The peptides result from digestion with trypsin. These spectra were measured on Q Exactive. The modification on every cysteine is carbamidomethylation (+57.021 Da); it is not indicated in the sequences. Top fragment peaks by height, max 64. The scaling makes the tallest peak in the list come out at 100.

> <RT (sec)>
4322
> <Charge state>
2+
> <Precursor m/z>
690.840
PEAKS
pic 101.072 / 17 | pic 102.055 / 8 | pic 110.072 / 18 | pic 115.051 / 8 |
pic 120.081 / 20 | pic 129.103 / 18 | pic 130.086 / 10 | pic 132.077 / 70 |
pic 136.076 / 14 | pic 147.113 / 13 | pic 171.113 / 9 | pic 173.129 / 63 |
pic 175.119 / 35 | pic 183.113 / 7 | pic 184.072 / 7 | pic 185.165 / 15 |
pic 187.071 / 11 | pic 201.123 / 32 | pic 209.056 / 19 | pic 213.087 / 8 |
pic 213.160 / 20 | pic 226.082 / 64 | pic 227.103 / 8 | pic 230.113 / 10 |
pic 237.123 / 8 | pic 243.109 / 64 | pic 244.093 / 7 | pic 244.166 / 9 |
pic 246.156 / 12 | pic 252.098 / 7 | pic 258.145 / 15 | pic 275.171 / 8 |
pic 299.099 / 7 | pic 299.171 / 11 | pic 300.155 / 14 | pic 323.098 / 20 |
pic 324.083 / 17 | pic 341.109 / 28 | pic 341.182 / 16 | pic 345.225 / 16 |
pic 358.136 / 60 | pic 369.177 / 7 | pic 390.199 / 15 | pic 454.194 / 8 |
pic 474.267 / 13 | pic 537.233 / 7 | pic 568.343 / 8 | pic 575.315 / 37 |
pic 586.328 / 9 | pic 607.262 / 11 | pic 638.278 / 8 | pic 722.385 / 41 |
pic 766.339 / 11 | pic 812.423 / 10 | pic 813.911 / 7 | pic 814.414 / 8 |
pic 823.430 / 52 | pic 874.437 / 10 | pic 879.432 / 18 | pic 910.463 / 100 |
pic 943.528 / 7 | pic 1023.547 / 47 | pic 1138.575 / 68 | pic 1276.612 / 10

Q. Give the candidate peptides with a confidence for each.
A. NQDLSTFTEVAR (99%)

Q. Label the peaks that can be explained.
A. {"101.072": "immonium Q", "102.055": "immonium E", "120.081": "immonium F", "171.113": "internal VA", "173.129": "internal LS-CO", "175.119": "y1", "183.113": "internal LS-H2O", "201.123": "internal LS", "226.082": "b2-NH3", "243.109": "b2", "244.093": "internal QD", "246.156": "y2", "300.155": "internal EVA", "341.109": "b3-NH3", "345.225": "y3", "358.136": "b3", "454.194": "b4-NH3", "474.267": "y4", "575.315": "y5", "722.385": "y6", "823.430": "y7", "910.463": "y8", "1023.547": "y9", "1138.575": "y10"}

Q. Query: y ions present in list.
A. y1, y2, y3, y4, y5, y6, y7, y8, y9 and y10.